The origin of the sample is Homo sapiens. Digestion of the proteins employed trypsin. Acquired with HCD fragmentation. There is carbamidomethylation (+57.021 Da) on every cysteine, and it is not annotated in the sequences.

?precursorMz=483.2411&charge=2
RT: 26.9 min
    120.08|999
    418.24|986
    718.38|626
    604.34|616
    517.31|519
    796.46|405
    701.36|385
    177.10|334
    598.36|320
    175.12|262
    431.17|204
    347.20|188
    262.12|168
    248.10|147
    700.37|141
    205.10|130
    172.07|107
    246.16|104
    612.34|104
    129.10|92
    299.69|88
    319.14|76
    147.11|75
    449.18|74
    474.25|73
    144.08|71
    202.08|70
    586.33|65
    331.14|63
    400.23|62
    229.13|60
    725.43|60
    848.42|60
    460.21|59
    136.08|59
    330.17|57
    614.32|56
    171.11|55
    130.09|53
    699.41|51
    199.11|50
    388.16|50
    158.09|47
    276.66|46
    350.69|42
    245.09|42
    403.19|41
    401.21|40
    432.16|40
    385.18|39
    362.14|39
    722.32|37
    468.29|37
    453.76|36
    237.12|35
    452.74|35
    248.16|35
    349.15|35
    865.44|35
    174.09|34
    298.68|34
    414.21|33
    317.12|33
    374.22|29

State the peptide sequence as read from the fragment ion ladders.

The precursor, m/z 483.2411 with charge state 2+, has neutral mass 964.468 Da.

Start at 19.018 (water plus a proton) and follow the y series from the C-terminus:
y1 175.12: +156.10 = R
y2 246.16: +71.04 = A
y3 347.20: +101.04 = T
y4 418.24: +71.04 = A
y5 517.31: +99.07 = V
y6 604.34: +87.03 = S
y7 718.38: +114.04 = N
y8 865.44: +147.06 = F
MH+ exceeds the last y ion by 100.03, corresponding to G with the terminal +43.01

b series read N-terminus first; origin at a proton (1.007):
b? 248.10: +247.09 = an unassigned stretch
b? 362.14: +114.04 = N
b? 449.18: +87.04 = S

matched_peptide = [+43.0058]-GFNSVATAR; calculated_mass = 964.473 Da.

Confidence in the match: 99%
Peak annotations: 175.12 (y1), 246.16 (y2), 347.20 (y3), 418.24 (y4), 517.31 (y5), 604.34 (y6), 718.38 (y7), 865.44 (y8), 248.10 (b2), 362.14 (b3), 449.18 (b4), 158.09 (y1-NH3), 229.13 (y2-NH3), 330.17 (y3-NH3), 400.23 (y4-H2O), 401.21 (y4-NH3), 586.33 (y6-H2O), 700.37 (y7-H2O), 701.36 (y7-NH3), 350.69 (y7-H2O 2+), 848.42 (y8-NH3), 431.17 (b4-H2O), 171.11 (int. VA), 174.09 (int. NS-CO), 202.08 (int. NS), 262.12 (int. FN), 331.14 (int. FNS-H2O), 349.15 (int. FNS), 120.08 (Imm-F)